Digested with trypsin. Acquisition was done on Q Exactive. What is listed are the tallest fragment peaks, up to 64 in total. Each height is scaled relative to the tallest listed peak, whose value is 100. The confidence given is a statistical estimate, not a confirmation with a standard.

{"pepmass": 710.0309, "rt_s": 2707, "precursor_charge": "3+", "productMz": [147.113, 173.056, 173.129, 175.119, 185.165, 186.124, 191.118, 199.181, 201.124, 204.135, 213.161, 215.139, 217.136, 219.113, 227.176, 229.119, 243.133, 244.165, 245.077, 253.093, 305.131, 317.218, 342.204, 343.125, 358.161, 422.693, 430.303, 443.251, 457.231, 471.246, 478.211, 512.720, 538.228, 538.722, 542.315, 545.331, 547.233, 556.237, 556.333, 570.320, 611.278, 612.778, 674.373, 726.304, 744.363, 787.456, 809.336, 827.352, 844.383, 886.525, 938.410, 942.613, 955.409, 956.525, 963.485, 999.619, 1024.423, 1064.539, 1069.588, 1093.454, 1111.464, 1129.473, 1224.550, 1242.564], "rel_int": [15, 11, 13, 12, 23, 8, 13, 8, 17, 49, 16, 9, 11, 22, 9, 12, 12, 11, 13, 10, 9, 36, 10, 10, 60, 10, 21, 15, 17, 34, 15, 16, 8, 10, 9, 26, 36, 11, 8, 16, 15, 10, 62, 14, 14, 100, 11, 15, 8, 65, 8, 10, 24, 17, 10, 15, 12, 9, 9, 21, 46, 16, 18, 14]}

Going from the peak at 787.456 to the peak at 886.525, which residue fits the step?
Taking the difference yields 99.069, in agreement with valine (V), residue mass 99.068.

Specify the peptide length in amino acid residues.
20 residues in total.

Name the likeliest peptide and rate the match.
DGSTIHDTQSSLVLEDLIGK - 99%

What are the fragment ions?
  147.113 y1+
  173.056 b2+
  173.129 int SL-CO
  185.165 int LV-CO
  186.124 y2-H2O+
  199.181 int LI-CO
  201.124 int SL
  204.135 y2+
  213.161 int LV
  215.139 int TI
  227.176 int LI
  229.119 int DL
  243.133 int LE
  245.077 int ED
  253.093 int HD
  317.218 y3+
  342.204 int VLE
  343.125 b4-H2O+
  358.161 int LED
  430.303 y4+
  457.231 int VLED
  471.246 int LEDL
  478.211 b9++
  512.720 b10-H2O++
  545.331 y5+
  556.237 b11-H2O++
  611.278 b6+
  612.778 b12-H2O++
  674.373 y6+
  726.304 b7+
  787.456 y7+
  809.336 b8-H2O+
  827.352 b8+
  886.525 y8+
  955.409 b9+
  999.619 y9+
  1024.423 b10-H2O+
  1064.539 prec++
  1111.464 b11-H2O+
  1129.473 b11+
  1224.550 b12-H2O+
  1242.564 b12+

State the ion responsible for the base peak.
m/z 787.456: y7+, the last 7 residues (LEDLIGK), charge 1+.

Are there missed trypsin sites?
No missed sites.